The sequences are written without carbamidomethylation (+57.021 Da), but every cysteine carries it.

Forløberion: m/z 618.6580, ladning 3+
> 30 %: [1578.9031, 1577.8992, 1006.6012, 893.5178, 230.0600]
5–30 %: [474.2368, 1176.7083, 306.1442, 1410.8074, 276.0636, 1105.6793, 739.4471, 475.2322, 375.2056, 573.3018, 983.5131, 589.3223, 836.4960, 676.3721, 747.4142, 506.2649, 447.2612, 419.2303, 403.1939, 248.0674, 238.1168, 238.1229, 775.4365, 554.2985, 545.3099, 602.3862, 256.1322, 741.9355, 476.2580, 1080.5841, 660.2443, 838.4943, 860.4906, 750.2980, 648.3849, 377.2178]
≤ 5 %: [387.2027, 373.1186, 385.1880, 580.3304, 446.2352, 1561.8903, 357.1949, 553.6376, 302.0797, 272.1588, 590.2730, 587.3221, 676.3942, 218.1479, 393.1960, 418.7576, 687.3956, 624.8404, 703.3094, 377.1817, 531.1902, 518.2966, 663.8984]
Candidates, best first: {"CDPASFAVLGPHTVALAK": 0.99}
PTMs: only the fixed ones
Molecular formula: C83H132N22O24S
Intensity explained: 56%
Bonds covered: 12 of 17
From protein: Histidinol dehydrogenase (hisD, Q9A5V1)
Taxon: Caulobacter vibrioides
Neutral mass: 1852.952 Da
Order taken from the database: C1-D2, T13-L16, A17-K18
Assigned peaks:
218.1479,y2
248.0674,a2
272.1588,internal TVA
276.0636,b2
306.1442,internal ASF
373.1186,b3
377.1817,internal ASFA
403.1939,internal PASF
418.7576,y8(2+)
447.2612,y9(2+)
474.2368,internal PASFA
531.1902,b5
573.3018,internal PASFAV
602.3862,y6
660.2443,b6-18
739.4471,y7
836.4960,y8
893.5178,y9
1006.6012,y10
1105.6793,y11
1176.7083,y12
1410.8074,y14
1561.8903,y16-17
1578.9031,y16

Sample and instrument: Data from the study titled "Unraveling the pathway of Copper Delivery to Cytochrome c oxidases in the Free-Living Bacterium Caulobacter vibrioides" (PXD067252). The sample material stems from Caulobacter vibrioides NA1000. Conditions of this sample: strain: NA1000; material: whole cells. Proteins were cut into peptides with trypsin. Analysis was carried out on timsTOF Pro.